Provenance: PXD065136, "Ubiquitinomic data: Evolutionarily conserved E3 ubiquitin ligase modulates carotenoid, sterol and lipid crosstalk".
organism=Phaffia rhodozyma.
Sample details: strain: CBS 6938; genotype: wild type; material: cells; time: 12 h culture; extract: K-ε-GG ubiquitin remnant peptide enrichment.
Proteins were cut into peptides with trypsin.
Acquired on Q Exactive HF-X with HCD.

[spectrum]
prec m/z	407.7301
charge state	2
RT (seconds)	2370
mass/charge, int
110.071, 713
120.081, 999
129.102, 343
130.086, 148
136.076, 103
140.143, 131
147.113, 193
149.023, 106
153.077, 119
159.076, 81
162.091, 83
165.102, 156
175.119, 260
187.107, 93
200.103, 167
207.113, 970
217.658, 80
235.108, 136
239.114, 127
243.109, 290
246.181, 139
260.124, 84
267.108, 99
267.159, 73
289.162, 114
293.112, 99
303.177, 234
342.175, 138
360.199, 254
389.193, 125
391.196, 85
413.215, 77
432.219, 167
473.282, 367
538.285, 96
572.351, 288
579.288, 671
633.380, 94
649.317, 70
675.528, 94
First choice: [Carbamyl]-AQVLAGGR - fairly confident
Explained intensity: 20% | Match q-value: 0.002 | Organism: Phaffia rhodozyma | Precursor neutral mass: 813.446 Da | Residues whose order the peaks leave open: A1-Q2
Fragment assignments: y1 (175.119), y3 (289.162), y4 (360.199), y5 (473.282), y6 (572.351), b2 (243.109), b3 (342.175)